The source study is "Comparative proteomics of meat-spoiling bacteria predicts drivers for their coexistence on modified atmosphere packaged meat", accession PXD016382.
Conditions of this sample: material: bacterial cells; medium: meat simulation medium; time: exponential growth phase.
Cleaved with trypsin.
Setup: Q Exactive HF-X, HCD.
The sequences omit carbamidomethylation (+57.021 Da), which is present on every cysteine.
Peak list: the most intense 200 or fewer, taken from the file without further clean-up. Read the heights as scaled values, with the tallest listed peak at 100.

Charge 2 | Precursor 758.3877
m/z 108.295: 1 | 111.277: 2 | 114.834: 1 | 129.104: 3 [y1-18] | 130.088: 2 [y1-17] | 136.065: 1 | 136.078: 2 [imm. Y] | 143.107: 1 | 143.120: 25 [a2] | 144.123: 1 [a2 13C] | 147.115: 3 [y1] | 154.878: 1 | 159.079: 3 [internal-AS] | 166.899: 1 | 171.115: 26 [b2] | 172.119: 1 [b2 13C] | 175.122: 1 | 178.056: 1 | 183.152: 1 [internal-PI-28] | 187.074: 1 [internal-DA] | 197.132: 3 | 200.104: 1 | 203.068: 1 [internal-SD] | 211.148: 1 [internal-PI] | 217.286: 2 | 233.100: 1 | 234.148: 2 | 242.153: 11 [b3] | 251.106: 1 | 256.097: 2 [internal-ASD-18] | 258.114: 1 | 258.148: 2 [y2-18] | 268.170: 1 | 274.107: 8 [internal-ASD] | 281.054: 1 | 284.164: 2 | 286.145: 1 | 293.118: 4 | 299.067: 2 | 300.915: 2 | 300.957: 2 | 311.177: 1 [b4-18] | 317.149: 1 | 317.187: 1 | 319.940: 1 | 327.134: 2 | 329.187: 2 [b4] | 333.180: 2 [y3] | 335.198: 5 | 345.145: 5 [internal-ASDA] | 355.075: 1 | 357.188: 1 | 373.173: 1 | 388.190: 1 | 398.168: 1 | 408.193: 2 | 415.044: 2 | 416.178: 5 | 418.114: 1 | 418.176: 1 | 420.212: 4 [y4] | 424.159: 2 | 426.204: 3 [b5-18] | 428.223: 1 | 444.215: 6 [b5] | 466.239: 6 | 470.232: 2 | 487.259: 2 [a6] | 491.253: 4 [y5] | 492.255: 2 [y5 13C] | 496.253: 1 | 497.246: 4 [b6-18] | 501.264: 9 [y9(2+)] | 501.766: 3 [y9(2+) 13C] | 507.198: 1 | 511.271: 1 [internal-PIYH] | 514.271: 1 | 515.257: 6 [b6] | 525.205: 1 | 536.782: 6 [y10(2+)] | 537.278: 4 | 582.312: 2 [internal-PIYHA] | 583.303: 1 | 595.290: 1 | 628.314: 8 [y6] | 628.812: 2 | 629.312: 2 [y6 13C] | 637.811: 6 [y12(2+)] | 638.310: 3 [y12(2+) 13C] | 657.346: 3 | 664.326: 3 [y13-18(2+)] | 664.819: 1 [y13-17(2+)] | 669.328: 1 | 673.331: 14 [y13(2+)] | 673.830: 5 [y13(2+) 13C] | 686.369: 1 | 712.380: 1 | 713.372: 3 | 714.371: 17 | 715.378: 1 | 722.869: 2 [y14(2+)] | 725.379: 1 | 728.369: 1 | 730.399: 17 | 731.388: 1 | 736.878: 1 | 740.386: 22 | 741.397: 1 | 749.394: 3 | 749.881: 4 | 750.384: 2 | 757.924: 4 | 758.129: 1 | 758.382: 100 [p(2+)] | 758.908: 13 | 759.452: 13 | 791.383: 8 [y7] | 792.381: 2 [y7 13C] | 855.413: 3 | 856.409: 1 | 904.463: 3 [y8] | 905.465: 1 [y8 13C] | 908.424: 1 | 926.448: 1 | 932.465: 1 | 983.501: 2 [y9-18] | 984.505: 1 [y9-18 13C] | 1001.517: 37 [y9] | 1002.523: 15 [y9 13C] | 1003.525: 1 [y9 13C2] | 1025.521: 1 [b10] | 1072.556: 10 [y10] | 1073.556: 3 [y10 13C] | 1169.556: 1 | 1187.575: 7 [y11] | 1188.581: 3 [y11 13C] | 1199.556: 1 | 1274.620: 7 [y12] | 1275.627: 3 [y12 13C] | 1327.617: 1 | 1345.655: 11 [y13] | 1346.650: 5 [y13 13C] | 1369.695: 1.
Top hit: AVASDAPIYHASGEK
Estimated probability: 0.99
Lower-ranked matches: none
Calculated mass: 1514.7365 Da
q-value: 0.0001
From protein: Fructose-specific PTS transporter subunit EIIC (RAK27_05935, A0AAW9K4L0)
Residues: 269-283
Species: Carnobacterium maltaromaticum